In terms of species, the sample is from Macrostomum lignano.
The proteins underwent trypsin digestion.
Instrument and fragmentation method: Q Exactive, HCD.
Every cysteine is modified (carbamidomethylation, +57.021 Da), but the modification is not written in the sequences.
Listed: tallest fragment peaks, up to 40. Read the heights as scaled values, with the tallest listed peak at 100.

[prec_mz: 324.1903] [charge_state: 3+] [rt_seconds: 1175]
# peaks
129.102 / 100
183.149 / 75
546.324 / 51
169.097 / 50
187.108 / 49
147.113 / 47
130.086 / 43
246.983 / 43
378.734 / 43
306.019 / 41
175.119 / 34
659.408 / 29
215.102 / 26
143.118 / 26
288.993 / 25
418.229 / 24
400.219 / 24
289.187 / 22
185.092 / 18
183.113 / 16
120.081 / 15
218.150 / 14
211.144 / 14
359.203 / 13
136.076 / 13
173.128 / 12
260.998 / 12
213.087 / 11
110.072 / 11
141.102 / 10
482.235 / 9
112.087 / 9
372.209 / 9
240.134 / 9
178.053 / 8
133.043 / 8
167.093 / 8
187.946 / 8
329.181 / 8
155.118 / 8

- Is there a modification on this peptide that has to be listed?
  None.

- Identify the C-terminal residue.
  K, lysine.

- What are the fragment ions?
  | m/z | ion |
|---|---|
| 147.113 | y1 |
| 218.150 | y2 |
| 289.187 | y3 |
| 418.229 | y4 |
| 546.324 | y5 |
| 659.408 | y6 |
| 378.734 | y7(2+) |
| 215.102 | b2 |
| 129.102 | y1-18 |
| 130.086 | y1-17 |
| 400.219 | y4-18 |
| 187.108 | a2 |
| 329.181 | internal KEA |

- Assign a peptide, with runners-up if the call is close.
  1. VDPIKEAAK - firm, 99%

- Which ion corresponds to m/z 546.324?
  It is y5 at m/z 546.324: the last 5 residues (KEAAK), charge 1+.

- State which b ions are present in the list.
  b2.